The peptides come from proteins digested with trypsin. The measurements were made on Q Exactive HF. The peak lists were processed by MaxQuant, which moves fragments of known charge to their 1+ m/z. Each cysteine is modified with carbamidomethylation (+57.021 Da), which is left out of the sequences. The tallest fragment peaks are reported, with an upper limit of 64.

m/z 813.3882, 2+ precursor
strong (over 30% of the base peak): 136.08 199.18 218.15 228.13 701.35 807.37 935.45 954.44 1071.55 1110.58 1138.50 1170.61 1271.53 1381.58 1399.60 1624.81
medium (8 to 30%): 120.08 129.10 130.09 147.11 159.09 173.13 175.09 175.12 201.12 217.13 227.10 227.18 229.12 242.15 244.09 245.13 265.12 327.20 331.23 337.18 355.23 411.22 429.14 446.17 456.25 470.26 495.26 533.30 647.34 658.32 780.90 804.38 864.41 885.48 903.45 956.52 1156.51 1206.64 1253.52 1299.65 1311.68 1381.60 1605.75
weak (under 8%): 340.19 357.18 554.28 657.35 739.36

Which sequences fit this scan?
#1 LIQDW(ox)FCNSDIAK	probable

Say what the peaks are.
120.08 is imm F, 129.10 is y1-18, 130.09 is y1-17, 147.11 is y1, 159.09 is imm W, 199.18 is a2, 201.12 is y2-17, 218.15 is y2, 227.18 is b2, 229.12 is int. DI, 242.15 is int. IQ, 244.09 is int. QD, 331.23 is y3, 355.23 is b3, 357.18 is int. IQD, 446.17 is int. QDW(ox), 470.26 is b4, 533.30 is y5, 647.34 is y6, 804.38 is p-18(2+), 807.37 is y7, 954.44 is y8, 1138.50 is y9-18, 1156.51 is y9, 1253.52 is y10-18, 1271.53 is y10, 1381.58 is y11-18, 1399.60 is y11

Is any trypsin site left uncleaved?
The peptide contains none.

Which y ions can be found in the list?
y1, y2, y3, y5, y6, y7, y8, y9, y10 and y11.

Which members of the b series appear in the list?
b2, b3 and b4.